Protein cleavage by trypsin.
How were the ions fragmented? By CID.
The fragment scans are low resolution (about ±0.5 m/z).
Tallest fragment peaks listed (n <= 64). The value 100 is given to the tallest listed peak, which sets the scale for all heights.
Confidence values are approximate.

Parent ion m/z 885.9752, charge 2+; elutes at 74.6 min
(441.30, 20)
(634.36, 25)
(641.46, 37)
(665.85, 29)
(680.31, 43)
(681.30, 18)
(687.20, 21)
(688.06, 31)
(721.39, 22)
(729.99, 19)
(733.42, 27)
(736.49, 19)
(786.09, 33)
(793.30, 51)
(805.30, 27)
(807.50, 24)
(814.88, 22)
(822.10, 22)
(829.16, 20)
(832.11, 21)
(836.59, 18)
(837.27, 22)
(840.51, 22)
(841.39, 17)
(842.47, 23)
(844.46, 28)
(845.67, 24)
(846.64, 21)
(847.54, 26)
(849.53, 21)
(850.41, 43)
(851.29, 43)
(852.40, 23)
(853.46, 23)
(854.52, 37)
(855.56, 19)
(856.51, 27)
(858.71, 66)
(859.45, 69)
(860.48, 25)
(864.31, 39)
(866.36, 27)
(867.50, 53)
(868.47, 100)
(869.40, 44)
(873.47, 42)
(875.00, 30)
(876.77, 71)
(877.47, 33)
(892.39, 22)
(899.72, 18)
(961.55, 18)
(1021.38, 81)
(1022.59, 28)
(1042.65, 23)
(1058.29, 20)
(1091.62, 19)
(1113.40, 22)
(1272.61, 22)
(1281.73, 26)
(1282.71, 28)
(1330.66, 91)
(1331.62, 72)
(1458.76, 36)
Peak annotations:
* 680.31 = y(6)
* 793.30 = y(7)
* 892.39 = y(8)
* 1021.38 = y(9)
* 1330.66 = y(12)
* 665.85 = y(12)++
* 1458.76 = y(13)
* 729.99 = y(13)++
* 822.10 = y(15)++
* 441.30 = b(4)
* 1091.62 = b(10)
* 634.36 = b(6)-NH3
* 733.42 = b(7)-NH3
* 961.55 = b(9)-NH3
* 876.77 = precursor-H2O++
* 681.30 = y(6) M+1
* 1331.62 = y(12) M+1
Call: QAIQPLVEVLSTGMER (prob. 99%)
Elemental formula: C76H131N21O25S; Matched intensity: 32%; Bonds covered: 7 of 15; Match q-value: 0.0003; Order not shown by the fragments: A2-I3, P5-V7, S11-R16